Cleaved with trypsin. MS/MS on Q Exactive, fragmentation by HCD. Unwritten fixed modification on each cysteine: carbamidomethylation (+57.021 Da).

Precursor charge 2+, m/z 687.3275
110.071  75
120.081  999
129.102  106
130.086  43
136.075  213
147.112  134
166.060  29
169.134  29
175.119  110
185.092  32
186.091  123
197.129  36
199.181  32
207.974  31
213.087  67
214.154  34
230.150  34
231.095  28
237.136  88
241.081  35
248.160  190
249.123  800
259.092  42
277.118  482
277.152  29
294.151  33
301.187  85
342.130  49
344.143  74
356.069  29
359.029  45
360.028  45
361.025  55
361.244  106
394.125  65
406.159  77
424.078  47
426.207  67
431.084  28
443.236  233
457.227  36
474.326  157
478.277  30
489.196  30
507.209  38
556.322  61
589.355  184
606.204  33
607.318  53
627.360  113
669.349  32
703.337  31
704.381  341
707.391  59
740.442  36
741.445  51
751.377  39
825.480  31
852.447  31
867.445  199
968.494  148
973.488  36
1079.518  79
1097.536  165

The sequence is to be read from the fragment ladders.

Neutral precursor mass: 1372.640 Da, from m/z 687.3275 at charge 2+.

The y series is read from the C-terminus and starts from water plus a proton (19.018):
y1 147.112: +128.094 = K
y2 248.160: +101.048 = T
y3 361.244: +113.084 = L/I
y4 474.326: +113.082 = L/I
y5 589.355: +115.029 = D
y6 704.381: +115.026 = a gap consistent with D
y7 867.445: +163.064 = Y
y8 968.494: +101.049 = T
y9 1097.536: +129.042 = E
From the final y ion to the full peptide (MH+): 276.11 = a gap that fits E + F (order open)

The b ions, taken from the N-terminus, build up from a proton (1.007):
b2 277.118: +276.111 = a gap that fits E + F (order open)
b3 406.159: +129.041 = E
b4 507.209: +101.050 = T

What the steps support is {276.111}ETY{115.026}DLLTK; they leave the rest open. Read L as L or I.

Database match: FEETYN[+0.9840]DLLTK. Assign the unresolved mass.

276.111: FE, 276.111 by calculation
115.026: N[+0.9840], 115.027 by calculation
The whole peptide comes to 1372.640 Da, against 1372.640 measured.

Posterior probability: 0.99
Fragment ions: imm. F 120.081; a(2) 249.123; b(2) 277.118; y(6) 704.381; imm. Y 136.075; y(7) 867.445; y(2) 248.160; y(5) 589.355; y(9) 1097.536; y(4) 474.326; y(8) 968.494; y(1) 147.112; y(1)-H2O 129.102; y(3) 361.244; y(9)-H2O 1079.518; b(3) 406.159; internal-N[+0.9840]DL 344.143; internal-ET-H2O 213.087; internal-YN[+0.9840]D 394.125; y(1)-NH3 130.086; internal-EE 259.092; b(4) 507.209; internal-N[+0.9840]DLL 457.227; internal-EE-H2O 241.081; y(2)-H2O 230.150; b(4)-H2O 489.196; internal-ET 231.095